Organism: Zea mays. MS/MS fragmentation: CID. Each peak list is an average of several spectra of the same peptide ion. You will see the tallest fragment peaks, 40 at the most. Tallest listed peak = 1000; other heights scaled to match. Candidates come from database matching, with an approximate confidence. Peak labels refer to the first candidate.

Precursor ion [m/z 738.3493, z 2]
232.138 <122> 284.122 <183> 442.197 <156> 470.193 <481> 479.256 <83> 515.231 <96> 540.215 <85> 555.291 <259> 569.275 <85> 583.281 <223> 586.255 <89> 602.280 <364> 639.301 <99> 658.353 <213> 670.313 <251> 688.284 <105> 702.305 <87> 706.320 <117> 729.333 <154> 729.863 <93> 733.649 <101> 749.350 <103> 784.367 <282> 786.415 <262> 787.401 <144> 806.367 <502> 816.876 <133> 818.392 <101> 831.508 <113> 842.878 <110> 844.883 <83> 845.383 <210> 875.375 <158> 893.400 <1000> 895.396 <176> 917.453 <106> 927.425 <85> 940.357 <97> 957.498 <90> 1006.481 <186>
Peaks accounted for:
- y2, 232.138
- y6, 602.280
- y7, 749.350
- y8, 806.367
- y9, 893.400
- y10, 1006.481
- b3, 284.122
- b4, 470.193
- b5, 583.281
- b6, 670.313
- y9-H2O, 875.375
- a4, 442.197
- a5, 555.291
- precursor-H2O++, 729.333
Leading candidate: PADWISGFPASDGR (confidence 0.99)
Mods: none
Theoretical neutral mass: 1474.6841 Da
Intensity explained: 56%
Bond coverage: 7 of 13
Order not shown by the fragments: P1-D3, P9-D12, G13-R14